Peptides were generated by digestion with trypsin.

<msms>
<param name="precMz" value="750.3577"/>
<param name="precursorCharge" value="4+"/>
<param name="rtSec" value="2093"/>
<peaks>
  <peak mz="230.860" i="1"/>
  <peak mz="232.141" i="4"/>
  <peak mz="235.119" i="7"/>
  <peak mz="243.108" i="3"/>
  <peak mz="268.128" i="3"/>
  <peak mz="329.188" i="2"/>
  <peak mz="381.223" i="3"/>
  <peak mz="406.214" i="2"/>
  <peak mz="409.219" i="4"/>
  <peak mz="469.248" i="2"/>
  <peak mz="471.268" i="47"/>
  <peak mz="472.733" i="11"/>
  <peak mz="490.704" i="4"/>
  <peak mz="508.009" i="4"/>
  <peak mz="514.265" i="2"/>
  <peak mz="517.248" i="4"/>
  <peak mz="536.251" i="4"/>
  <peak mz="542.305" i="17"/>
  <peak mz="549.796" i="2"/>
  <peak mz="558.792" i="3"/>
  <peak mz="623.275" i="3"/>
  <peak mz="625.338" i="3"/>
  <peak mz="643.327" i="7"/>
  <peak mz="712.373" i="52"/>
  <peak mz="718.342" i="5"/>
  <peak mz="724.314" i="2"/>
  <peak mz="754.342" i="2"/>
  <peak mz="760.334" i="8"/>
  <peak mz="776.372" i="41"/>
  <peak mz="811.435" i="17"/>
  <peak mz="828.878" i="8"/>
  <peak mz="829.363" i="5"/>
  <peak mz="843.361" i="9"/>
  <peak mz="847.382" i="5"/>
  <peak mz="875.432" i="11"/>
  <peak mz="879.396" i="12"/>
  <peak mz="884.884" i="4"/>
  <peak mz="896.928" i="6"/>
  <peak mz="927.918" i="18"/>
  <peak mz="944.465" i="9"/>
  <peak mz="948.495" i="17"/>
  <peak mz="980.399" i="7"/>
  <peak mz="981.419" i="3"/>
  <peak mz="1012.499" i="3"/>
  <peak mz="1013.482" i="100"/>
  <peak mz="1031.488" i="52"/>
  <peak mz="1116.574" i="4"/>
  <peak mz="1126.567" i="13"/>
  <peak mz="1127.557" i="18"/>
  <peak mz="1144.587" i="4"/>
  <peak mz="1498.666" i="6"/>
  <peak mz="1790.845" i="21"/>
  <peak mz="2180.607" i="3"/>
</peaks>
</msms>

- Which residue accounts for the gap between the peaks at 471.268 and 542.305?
  A difference of 71.037 is observed; it matches alanine (A), residue mass 71.037.

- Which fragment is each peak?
    232.141 y2 +GR
  471.268 y5 +PAA
  542.305 y6 +A
  776.372 y8 +SM[+15.9949]
  875.432 y9 +V
  1012.499 y10 +H
  1498.666 y14
  828.878 y16++ +SA
  879.396 y17++ +T
  927.918 y18++ +P
  409.219 b4
  643.327 b6 +PH
  944.465 b9 +SVD
  472.733 b9++
  1031.488 b10 +S
  1144.587 b11 +L
  625.338 y7-CH4SO
  712.373 y8-CH4SO
  948.495 y10-CH4SO
  1790.845 y18-CH4SO
  406.214 b8-H2O++
  1013.482 b10-H2O
  1126.567 b11-H2O
  381.223 a4
  1116.574 a11
  235.119 int(HP)
  243.108 int(NQ)
  623.275 int(PHSVDS)

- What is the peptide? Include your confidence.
  ALSHPHSVDSLPTSANQEDHVSM[+15.9949]APAAGR [confident]

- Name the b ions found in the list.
  b4, b6, b9, b10 and b11.

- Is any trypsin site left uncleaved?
  None were missed.